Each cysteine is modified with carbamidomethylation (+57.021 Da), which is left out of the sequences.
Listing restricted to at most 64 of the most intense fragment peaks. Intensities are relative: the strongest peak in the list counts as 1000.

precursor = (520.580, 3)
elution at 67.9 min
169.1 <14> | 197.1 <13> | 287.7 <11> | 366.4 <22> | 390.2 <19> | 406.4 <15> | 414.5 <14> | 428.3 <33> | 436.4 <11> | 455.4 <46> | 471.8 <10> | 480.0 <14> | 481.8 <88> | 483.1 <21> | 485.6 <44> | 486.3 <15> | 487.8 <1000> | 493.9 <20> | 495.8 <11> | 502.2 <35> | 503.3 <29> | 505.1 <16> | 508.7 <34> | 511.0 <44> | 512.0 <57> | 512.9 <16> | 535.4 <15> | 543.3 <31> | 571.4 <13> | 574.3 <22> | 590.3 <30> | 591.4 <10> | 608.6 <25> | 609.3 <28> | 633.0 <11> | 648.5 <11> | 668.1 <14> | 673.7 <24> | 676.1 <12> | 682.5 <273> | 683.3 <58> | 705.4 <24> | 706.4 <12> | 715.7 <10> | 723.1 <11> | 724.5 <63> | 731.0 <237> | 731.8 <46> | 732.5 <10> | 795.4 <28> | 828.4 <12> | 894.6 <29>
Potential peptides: {"VPFMNEHDSLTNR": 0.99}
PTMs: none
Molecular formula: C66H102N20O22S
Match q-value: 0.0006
Measured neutral mass: 1558.718 Da
Order not fixed by the main ion series: N5-H7, S9-R13
Identified fragments: {"b7++": 428.3, "y11+++": 455.4, "y12-H2O+++": 481.8, "b8++": 485.6, "y12+++": 487.8, "y9++": 543.3, "y5+": 590.3, "y5+ isotope": 591.4, "y10++": 608.6, "y11++": 682.5, "y6+": 705.4, "y6+ isotope": 706.4, "y12++": 731.0}

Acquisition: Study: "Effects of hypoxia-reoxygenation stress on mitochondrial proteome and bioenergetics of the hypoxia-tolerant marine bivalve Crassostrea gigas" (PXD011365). The biological material was derived from Magallana gigas. Enzymatic digestion was performed using trypsin. Peptides were fragmented with CID. Expect fragment mass errors of up to 0.5 m/z.